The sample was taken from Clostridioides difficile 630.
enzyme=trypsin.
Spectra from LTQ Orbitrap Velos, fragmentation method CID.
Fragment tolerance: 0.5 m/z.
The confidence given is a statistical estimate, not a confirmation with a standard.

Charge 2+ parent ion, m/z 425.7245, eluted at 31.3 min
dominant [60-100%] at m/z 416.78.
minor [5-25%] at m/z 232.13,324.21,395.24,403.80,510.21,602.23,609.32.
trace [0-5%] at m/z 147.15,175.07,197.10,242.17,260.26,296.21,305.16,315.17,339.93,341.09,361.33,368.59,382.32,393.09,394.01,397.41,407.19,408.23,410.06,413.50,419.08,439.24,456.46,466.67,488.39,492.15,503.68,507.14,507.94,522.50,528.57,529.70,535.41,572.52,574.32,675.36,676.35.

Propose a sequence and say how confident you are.
QLVDYGR, probability 99%

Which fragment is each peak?
y2 232.13
y5^2+ 305.16
b3-NH3 324.21
y3 395.24
precursor-H2O^2+ 416.78
b4-NH3 439.24
y4-H2O 492.15
y4 510.21
b5-NH3 602.23
y5 609.32

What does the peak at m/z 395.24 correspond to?
The ion y3 gives the peak at m/z 395.24; it corresponds to the last 3 residues (YGR), charge 1+.

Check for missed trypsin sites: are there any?
The peptide contains none.